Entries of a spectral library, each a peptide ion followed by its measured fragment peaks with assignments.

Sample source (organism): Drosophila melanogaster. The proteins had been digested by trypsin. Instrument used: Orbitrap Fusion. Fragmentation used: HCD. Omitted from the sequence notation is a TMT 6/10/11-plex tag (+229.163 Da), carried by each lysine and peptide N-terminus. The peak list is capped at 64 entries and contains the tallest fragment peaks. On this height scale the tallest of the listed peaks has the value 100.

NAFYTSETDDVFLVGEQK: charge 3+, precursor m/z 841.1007
120.08: 17.9 imm(F)
136.08: 7.3 imm(Y)
175.12: 2.8
185.16: 3.9
187.11: 3.2
189.09: 3.2 int(TS)
199.07: 3.9 int(SE-H2O)
217.08: 10.1 int(SE)
230.17: 32.2 tag ion
233.16: 6.7 int(FL-CO)
261.16: 5.1 int(FL)
288.20: 13.0
300.12: 4.4 int(TSE-H2O)
318.13: 3.5 int(TSE)
332.11: 20.2 int(TDD)
343.25: 3.1
344.21: 7.3 b1
376.28: 36.0 y1
387.26: 3.2 a2
404.71: 3.0
413.72: 5.0
415.25: 15.7 b2
439.22: 8.7
443.14: 4.0
448.23: 5.8
461.15: 4.2 int(ETDD)
487.31: 7.9 y2-NH3
503.75: 2.9
504.33: 31.8 y2
512.75: 6.1
530.17: 6.0
534.32: 4.4 a3
548.18: 6.3
562.32: 40.6 b3
572.28: 5.5
597.26: 3.8
615.37: 3.5 y3-H2O
633.38: 17.9 y3
635.39: 4.5
649.23: 5.2
669.80: 2.9
672.39: 4.5 y4-H2O
678.30: 8.0
690.40: 100.0 y4
697.39: 5.1 a4
725.38: 43.8 b4
748.48: 3.0
789.47: 38.3 y5
808.42: 5.3 b5-H2O
826.43: 37.9 b5
831.89: 2.9
895.45: 10.0 b6-H2O
902.55: 12.4 y6
913.46: 17.9 b6
1014.51: 3.2 a7
1024.49: 5.1 b7-H2O
1042.50: 24.0 b7
1049.62: 9.9 y7
1143.55: 3.1 b8
1258.58: 5.0 b9
1373.61: 30.3 b10
1374.61: 30.4 b10 iso1
1472.68: 5.3 b11
1473.68: 6.0 b11 iso1
Confidence: 99%

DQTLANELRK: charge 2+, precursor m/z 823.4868
173.15: 3.6
175.12: 4.0
188.16: 4.3
230.17: 51.3 tag ion
248.18: 5.4
273.21: 8.6
288.20: 5.6
345.20: 42.9 b1
362.22: 3.7
376.28: 35.7 y1
445.26: 9.5 a2
473.26: 20.3 b2
515.35: 5.0 y2-NH3
530.28: 4.3
532.38: 4.2 y2
546.31: 8.2 a3
574.30: 23.0 b3
628.43: 9.4 y3-NH3
635.85: 6.9 b9^2+
642.39: 3.7 y9-H2O^2+
642.88: 6.7 y9-NH3^2+
644.86: 51.3
645.46: 33.5 y3
651.39: 36.8 y9^2+
659.39: 7.7 a4
687.39: 20.4 b4
744.92: 5.0
745.93: 5.2
757.48: 4.3 y4-NH3
758.42: 15.5 b5
774.50: 4.9 y4
793.47: 6.0
801.47: 11.3
805.97: 4.0
806.46: 9.5
814.48: 15.5 parent-H2O^2+
814.97: 100.0 parent-NH3^2+
871.52: 9.9 y5-NH3
872.47: 13.4 b6
888.55: 8.2 y5
942.56: 9.4 y6-NH3
944.52: 4.8
959.58: 17.0 y6
973.52: 5.3 a7
1001.51: 23.0 b7
1055.64: 4.7 y7-NH3
1072.67: 13.4 y7
1114.60: 5.6 b8
1133.59: 4.7
1146.66: 4.5
1173.72: 12.7 y8
1228.67: 4.2
1270.70: 5.6 b9
1284.75: 9.6 y9-NH3
1288.71: 10.8
1301.77: 25.7 y9
1399.78: 4.0
1416.80: 11.9
1470.81: 7.1
1471.81: 11.6
1473.82: 13.6
1487.84: 22.5
1488.84: 40.5
1490.85: 49.4
Confidence: 99%

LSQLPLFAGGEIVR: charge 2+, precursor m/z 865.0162
120.08: 12.3 imm(F)
136.08: 19.3
169.13: 12.3
175.12: 28.0 y1
176.16: 5.1
183.15: 5.1
188.16: 5.2
197.13: 8.2
211.14: 5.5
230.17: 100.0 tag ion
240.61: 8.1
248.18: 8.8
257.16: 7.2 y2-NH3
305.15: 53.3
315.26: 23.0 a1
343.25: 31.3 b1
344.21: 7.9
376.28: 31.5
387.27: 8.5 y3
430.29: 24.8 b2
447.31: 6.9
489.36: 7.9
501.29: 8.9
530.35: 18.9 a3
534.34: 11.2
540.33: 9.3 b3-H2O
558.34: 65.0 b3
609.29: 16.6
621.38: 13.4
630.36: 5.9 y6
643.43: 17.6 a4
671.43: 46.5 b4
672.33: 8.1
700.38: 9.4
744.74: 5.4
745.08: 5.6
776.47: 5.1
784.44: 14.8
830.79: 6.6
848.46: 7.4 y8
856.51: 5.7 parent-NH3^2+
870.48: 5.3
881.57: 13.8 b6
917.49: 10.7
917.83: 16.4
918.16: 13.7
941.84: 5.0
961.55: 5.1 y9
980.56: 23.1
1028.63: 5.9 b7
1058.60: 60.5 y10
1171.68: 10.6 y11
1172.69: 12.1 y11 iso1
1299.74: 5.1 y12
1300.75: 7.3 y12 iso1
1343.76: 6.8
1386.77: 17.6 y13
1387.78: 29.6 y13 iso1
1499.86: 5.3
1500.86: 10.0
1571.90: 13.0
1572.90: 20.8
1573.90: 27.9
1574.90: 33.1
Confidence: 99%

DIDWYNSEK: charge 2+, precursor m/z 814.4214
136.08: 5.5 imm(Y)
159.09: 3.1 imm(W)
169.10: 2.7
173.15: 3.8
175.12: 8.9
176.16: 6.1
186.15: 3.6
188.16: 7.1
229.17: 2.7
230.17: 75.2 tag ion
247.20: 2.8
248.18: 12.1
273.21: 12.5
301.24: 4.2
302.11: 2.6 int(DW)
329.24: 3.4
331.22: 2.6
345.20: 54.5 b1
359.21: 4.6
376.28: 35.9 y1
383.20: 3.8
400.23: 4.5
430.29: 12.3 a2
458.28: 12.3 b2
475.31: 3.7
487.31: 2.5 y2-H2O
501.32: 5.3
505.32: 10.3 y2
563.29: 4.1
573.31: 100.0 b3
588.28: 5.7
592.35: 19.0 y3
597.82: 2.6
647.40: 2.6
675.31: 3.2
679.38: 2.5
689.37: 4.9 y4-NH3
706.39: 22.7 y4
731.39: 10.6 a4
747.37: 2.5
759.39: 22.7 b4
804.36: 6.4
805.91: 4.3 parent-NH3^2+
844.47: 17.2
869.46: 19.6 y5
894.46: 8.2 a5
922.45: 13.2 b5
933.40: 5.7
1034.45: 2.8
1036.49: 10.2 b6
1038.51: 2.8 y6-NH3
1055.54: 24.8 y6
1062.44: 10.3
1095.53: 2.6 a7
1123.52: 4.0 b7
1170.56: 8.1 y7
1252.57: 4.7 b8
1270.58: 3.6
1283.65: 6.2 y8
1398.67: 3.6
1452.69: 3.4
1453.68: 4.6
1469.71: 7.2
1470.71: 18.2
Confidence: 99%

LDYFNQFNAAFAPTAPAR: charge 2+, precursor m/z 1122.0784
120.08: 11.6 imm(F)
136.08: 4.5 imm(Y)
169.10: 6.6 int(AP)
175.12: 21.5 y1
176.16: 4.8
181.10: 4.8
186.15: 4.0
188.16: 5.5
229.13: 4.7 y2-NH3
230.17: 78.6 tag ion
243.11: 3.8 int(NQ)
248.18: 7.4
252.13: 6.1 int(APT-H2O)
270.14: 3.8 int(APT)
283.18: 5.9
315.26: 21.3 a1
326.18: 25.8 y3-NH3
343.21: 15.4 y3
343.25: 22.3 b1
376.28: 9.0
386.30: 6.1
397.22: 6.6 y4-NH3
414.25: 12.4 y4
458.28: 100.0 b2
593.35: 13.1 a3
595.32: 9.2 y6-NH3
612.35: 25.0 y6
621.34: 29.1 b3
671.83: 7.2
683.38: 13.6 y7
740.42: 13.0 a4
768.41: 18.2 b4
830.45: 9.5 y8
854.46: 5.1 a5
882.46: 17.8 b5
899.48: 8.1
901.49: 10.9 y9
972.52: 9.2 y10
982.52: 6.1 a6
1010.51: 20.3 b6
1069.54: 3.9 y11-NH3
1086.57: 12.3 y11
1113.56: 6.2 parent-NH3^2+
1114.06: 10.1 parent-NH3^2+ iso1
1130.59: 4.1
1157.58: 5.9 b7
1233.63: 10.2 y12
1234.64: 10.5 y12 iso1
1271.63: 7.9 b8
1272.63: 8.7 b8 iso1
1342.66: 5.9 b9
1343.66: 6.7 b9 iso1
1361.69: 7.7 y13
1362.70: 7.8 y13 iso1
1413.70: 8.0 b10
1475.74: 8.4 y14
1476.74: 11.2 y14 iso1
1561.77: 4.8
1622.80: 6.3 y15
1623.81: 9.6 y15 iso1
1785.87: 7.9 y16
1786.87: 15.8 y16 iso1
1900.89: 4.1 y17
1901.90: 7.1 y17 iso1
Confidence: 99%

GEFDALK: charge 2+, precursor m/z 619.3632
156.12: 1.4
173.15: 4.1
175.16: 2.0
176.16: 2.4
186.15: 4.7
188.16: 3.8
221.16: 1.1
229.17: 1.6
230.17: 64.5 tag ion
248.18: 1.5
259.20: 4.4 a1
287.19: 10.9 b1
313.24: 1.1
330.27: 1.2
334.14: 1.5 int(FDA)
359.25: 1.1 y1-NH3
376.15: 1.1
376.28: 45.8 y1
388.24: 15.4 a2
416.23: 29.5 b2
489.36: 17.5 y2
529.36: 3.3
535.31: 8.2 a3
559.40: 1.4
560.40: 65.3 y3
563.30: 11.5 b3
580.33: 3.4
581.31: 2.6
586.36: 1.1
596.36: 1.1
606.35: 5.0
610.36: 6.2 parent-H2O^2+
643.36: 1.0
657.41: 1.1 y4-H2O
658.40: 1.5 y4-NH3
660.32: 1.1 b4-H2O
667.38: 1.3
675.43: 13.1 y4
677.33: 2.5
678.33: 100.0 b4
721.37: 4.9 a5
749.37: 37.6 b5
822.49: 15.6 y5
834.46: 9.0 a6
853.44: 1.4
862.45: 25.2 b6
879.48: 2.2
880.46: 10.7
904.50: 1.4
927.49: 2.5
929.48: 1.1
951.54: 5.1 y6
990.55: 1.1
1008.56: 16.9
1050.57: 1.4
1052.58: 1.5
1061.59: 1.3
1062.57: 4.5
1063.58: 4.8
1064.59: 5.7
1065.58: 7.0
1079.60: 23.5
1080.59: 41.8
1082.60: 81.8
Confidence: 99%